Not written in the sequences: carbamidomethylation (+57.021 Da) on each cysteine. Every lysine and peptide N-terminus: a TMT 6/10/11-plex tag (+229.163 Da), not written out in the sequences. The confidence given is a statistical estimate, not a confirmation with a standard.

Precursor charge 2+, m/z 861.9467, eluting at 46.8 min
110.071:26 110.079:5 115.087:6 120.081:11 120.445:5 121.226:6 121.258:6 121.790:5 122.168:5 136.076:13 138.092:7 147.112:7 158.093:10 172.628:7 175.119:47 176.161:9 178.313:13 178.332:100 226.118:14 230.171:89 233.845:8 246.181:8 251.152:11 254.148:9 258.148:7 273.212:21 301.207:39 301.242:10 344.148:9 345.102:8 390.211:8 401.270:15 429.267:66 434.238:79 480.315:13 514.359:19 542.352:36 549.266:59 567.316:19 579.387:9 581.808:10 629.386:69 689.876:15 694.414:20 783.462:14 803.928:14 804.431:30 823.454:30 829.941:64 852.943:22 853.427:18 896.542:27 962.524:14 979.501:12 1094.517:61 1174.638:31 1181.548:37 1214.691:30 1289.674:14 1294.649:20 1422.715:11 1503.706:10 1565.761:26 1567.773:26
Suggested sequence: AQLSPGIYDDTSAR - confident
Modified residues: only the fixed ones; Cleavages seen: 9 of 13; Species: Homo sapiens; Residues whose order the peaks leave open: P5-G6, Y8-D9, T11-A13
Annotation: imm Y (136.076), y1-NH3 (158.093), y1 (175.119), tag ion (230.171), a1 (273.212), b1 (301.207), a2 (401.270), b2 (429.267), y4 (434.238), a3 (514.359), b3 (542.352), y5 (549.266), b4 (629.386), b6 (783.462), parent-H2O++ (852.943), b7 (896.542), y10 (1094.517), b9 (1174.638), y11 (1181.548), b10 (1289.674), y12 (1294.649)

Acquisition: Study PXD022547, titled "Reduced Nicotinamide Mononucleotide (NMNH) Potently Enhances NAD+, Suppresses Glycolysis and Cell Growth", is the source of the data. Source organism: Homo sapiens. Conditions of this sample: material: cultured cells. Proteolysis: trypsin. Acquisition: HCD on Orbitrap Fusion Lumos.